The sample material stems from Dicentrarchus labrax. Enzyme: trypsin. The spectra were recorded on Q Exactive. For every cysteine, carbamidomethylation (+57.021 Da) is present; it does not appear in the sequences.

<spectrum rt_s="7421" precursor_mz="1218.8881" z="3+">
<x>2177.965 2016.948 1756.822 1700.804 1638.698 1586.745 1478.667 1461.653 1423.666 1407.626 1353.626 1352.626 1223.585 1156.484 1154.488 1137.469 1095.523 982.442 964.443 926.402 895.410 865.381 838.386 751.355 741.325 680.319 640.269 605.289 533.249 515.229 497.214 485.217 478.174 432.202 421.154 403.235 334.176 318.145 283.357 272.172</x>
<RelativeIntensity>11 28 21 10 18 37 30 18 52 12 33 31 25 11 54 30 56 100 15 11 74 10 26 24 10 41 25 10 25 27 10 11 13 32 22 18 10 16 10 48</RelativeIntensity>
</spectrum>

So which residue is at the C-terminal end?
Residue: arginine (R).

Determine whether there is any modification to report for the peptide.
No modifications to list.

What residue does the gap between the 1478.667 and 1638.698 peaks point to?
Taking the difference yields 160.031, in agreement with cysteine (C) with carbamidomethylation, residue mass 160.031.

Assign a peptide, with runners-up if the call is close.
  CPGSLPEGQNNPQVCPYGLYAEQLSGSAFTCPR | confident

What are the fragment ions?
- y2, 272.172
- internal-PYG, 318.145
- internal-YGL, 334.176
- internal-CPY, 421.154
- y3, 432.202
- internal-CPYG, 478.174
- internal-PQVC, 485.217
- b5-H2O, 497.214
- b5, 515.229
- y4, 533.249
- internal-PEGQNN, 640.269
- y5, 680.319
- b7, 741.325
- y6, 751.355
- y7, 838.386
- y8, 895.410
- b9, 926.402
- y9, 982.442
- y10, 1095.523
- b11-NH3, 1137.469
- b11, 1154.488
- y11, 1223.585
- y12, 1352.626
- y12 isotope, 1353.626
- y13, 1423.666
- b14-NH3, 1461.653
- b14, 1478.667
- b15, 1638.698
- y16, 1756.822
- y18, 2016.948

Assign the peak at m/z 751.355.
At m/z 751.355 the ion is y6, which denotes the last 6 residues (AFTCPR), charge 1+.

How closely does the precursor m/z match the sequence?
Compared with the calculated m/z (1218.8852), the error amounts to +2.4 ppm.

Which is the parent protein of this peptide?
Homogentisate 1,2-dioxygenase (HGD, E6ZIJ5), residues 21 to 53.

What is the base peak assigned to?
Peak at m/z 982.442, assigned y9: the last 9 residues (SGSAFTCPR), charge 1+.